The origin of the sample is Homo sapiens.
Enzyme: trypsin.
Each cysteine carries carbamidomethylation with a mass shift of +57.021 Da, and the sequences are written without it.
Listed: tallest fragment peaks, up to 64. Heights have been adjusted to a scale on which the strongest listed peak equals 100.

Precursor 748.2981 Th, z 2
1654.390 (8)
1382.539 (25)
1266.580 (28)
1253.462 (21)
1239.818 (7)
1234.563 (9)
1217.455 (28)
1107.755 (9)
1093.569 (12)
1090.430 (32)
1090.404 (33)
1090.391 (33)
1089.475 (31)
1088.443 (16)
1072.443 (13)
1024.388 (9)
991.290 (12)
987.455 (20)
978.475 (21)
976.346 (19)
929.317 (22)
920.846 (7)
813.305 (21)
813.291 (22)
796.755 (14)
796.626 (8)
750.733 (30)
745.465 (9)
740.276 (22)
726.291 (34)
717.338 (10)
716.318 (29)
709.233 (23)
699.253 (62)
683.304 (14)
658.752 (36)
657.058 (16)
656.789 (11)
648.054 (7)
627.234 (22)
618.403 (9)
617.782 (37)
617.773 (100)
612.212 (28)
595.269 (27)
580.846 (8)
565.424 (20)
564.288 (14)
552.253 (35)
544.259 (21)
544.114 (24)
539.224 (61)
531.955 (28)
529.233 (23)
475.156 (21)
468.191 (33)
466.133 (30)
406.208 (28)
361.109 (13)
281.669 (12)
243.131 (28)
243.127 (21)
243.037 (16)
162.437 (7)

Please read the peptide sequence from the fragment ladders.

Taking the precursor at m/z 748.2981 with its charge of 2+, we get a neutral mass of 1494.582 Da.

y series, C-terminal residue first, counted from water plus a proton (19.018):
y? 361.109: +342.091 = a stretch that the mass alone does not identify
y? 475.156: +114.047 = N
y? 612.212: +137.056 = H
y? 699.253: +87.041 = S
y? 813.291: +114.038 = N
y? 976.346: +163.055 = Y
y? 1090.404: +114.058 = N
y? 1253.462: +163.058 = Y
Subtract the last y ion from the whole peptide (MH+): 242.13 = a gap that fits E + L/I, or K + N (order open)

b ions, from the N-terminus, starting at a proton (1.007):
b2 243.131: +242.124 = a gap that fits E + L/I, or K + N (order open)
b? 683.304: +440.173 = a stretch that the mass alone does not identify
b? 1234.563: +551.259 = a stretch that the mass alone does not identify
The gap from the last b ion to the whole peptide (MH+, less water) is 243.02, which corresponds to Y(+79.97)

The complement of y 361.109 lies 99.08 from b 1234.563: V

Sequence with mass gaps: <gap 242.124>YNYNSHNVY[Phospho].

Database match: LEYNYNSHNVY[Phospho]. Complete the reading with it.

- LE: calculated 242.127, observed 242.124
Calculated mass 1494.582 Da; observed 1494.582 Da.

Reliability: 99%
Ions assigned: y2 361.11, y3 475.16, y4 612.21, y5 699.25, y6 813.29, y7 976.35, y8 1090.40, y9 1253.46, y9^2 627.23, b2 243.13, b5 683.30, b10 1234.56, b10^2 617.78